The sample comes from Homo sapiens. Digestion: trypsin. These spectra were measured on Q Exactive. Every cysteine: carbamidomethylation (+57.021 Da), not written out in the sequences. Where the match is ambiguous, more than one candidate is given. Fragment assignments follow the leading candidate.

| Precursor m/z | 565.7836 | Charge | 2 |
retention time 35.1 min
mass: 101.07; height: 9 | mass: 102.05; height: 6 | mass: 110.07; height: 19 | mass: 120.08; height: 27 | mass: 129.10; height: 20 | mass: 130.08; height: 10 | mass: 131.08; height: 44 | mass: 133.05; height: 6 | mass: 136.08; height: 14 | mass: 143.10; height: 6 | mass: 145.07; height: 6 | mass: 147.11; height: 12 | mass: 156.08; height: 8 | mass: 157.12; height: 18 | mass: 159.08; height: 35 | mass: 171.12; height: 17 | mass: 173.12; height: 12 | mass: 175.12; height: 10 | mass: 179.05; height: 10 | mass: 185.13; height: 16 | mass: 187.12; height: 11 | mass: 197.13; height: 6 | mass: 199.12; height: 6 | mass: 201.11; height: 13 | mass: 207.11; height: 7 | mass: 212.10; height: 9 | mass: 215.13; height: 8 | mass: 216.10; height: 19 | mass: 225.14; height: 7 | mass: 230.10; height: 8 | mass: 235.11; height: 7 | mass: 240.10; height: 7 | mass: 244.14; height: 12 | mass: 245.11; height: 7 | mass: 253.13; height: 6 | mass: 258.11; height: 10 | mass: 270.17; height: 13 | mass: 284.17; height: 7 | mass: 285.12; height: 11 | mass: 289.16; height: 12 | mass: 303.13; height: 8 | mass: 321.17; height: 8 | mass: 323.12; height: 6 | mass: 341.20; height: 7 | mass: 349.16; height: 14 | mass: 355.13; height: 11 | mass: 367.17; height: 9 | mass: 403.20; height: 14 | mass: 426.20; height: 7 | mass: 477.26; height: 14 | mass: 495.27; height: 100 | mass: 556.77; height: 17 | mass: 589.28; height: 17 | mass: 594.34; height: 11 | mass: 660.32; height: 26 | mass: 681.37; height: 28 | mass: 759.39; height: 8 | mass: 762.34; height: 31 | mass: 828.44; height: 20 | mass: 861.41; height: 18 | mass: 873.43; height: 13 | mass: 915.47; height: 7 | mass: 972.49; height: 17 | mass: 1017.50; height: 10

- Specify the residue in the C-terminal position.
  K (lysine).

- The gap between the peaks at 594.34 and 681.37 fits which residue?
  Gap: 87.03 | Match: serine (S) | Residue mass: 87.03

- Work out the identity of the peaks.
  284.17 is y2 +HK, 495.27 is y5 +PGG, 594.34 is y6 +V, 681.37 is y7 +S, 828.44 is y8 +F, 915.47 is y9 +S, 972.49 is y10 +G, 159.08 is b2 +SA, 216.10 is b3 +G, 303.13 is b4 +S, 289.16 is y6-NH3(2+), 285.12 is b4-H2O, 131.08 is a2, 349.16 is int PGGH, 110.07 is immonium H, 120.08 is immonium F

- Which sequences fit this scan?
  SAGSFSVPGGHK [confident, 99%]

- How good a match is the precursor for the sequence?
  Calc. m/z 565.7831, error +0.9 ppm.

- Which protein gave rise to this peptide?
  Guanylate-binding protein 6 (GBP6, Q6ZN66), residues 422 to 433.

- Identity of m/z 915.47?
  At m/z 915.47 the ion is y9, which denotes the last 9 residues (SFSVPGGHK), charge 1+.